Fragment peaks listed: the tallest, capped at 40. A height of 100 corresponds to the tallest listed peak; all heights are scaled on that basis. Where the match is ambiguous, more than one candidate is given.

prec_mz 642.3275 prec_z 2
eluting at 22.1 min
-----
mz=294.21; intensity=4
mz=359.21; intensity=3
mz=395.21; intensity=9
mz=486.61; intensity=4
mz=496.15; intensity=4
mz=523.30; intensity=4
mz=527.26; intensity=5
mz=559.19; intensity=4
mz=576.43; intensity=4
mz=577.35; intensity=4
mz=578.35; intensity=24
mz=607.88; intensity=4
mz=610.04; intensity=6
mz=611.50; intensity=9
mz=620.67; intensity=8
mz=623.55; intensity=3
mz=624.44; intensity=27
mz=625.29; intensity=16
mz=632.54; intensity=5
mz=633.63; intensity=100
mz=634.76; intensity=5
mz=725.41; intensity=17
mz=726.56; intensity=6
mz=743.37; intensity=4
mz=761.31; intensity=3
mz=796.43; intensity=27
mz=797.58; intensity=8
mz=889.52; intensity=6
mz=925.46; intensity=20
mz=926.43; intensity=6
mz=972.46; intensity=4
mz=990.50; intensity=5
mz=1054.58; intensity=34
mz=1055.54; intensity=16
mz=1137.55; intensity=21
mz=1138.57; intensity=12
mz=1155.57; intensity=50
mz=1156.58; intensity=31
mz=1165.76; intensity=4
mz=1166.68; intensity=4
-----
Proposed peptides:
- KTEEATTQTFK (confidence 0.99)
Modifications: none
Elemental formula: C55H90N14O21
Precursor error: -0.0 ppm
Cleavages seen: 10 of 10
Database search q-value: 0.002
Observed mass: 1282.640 Da
Cleavage: one end was not made by the enzyme
Fragment assignments: 294.21 y2; 395.21 y3; 523.30 y4; 624.44 y5; 725.41 y6; 796.43 y7; 925.46 y8; 1054.58 y9; 1155.57 y10; 578.35 y10++; 359.21 b3; 559.19 b5; 761.31 b7; 889.52 b8; 990.50 b9; 1137.55 b10; 743.37 b7-H2O; 972.46 b9-H2O; 633.63 precursor-H2O++; 726.56 y6 iso1; 797.58 y7 iso1; 926.43 y8 iso1; 1055.54 y9 iso1; 1156.58 y10 iso1

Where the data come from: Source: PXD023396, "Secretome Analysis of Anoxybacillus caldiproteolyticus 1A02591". The sample was taken from Thermaerobacillus caldiproteolyticus. Sample conditions: strain: 1A02591; material: culture supernatant (secretome); medium: casein medium (0.3% casein, 0.2% yeast extract, artificial seawater, pH 7.5); time: 12 h growth at 55°C; extract: TCA/acetone precipitated proteins, trypsin digest; genome: JAEILW000000000. For digestion, trypsin was used. The mass spectrometer used was LTQ Orbitrap Elite, with CID as the fragmentation method. Low-resolution MS/MS; allow 0.5 m/z on fragment masses.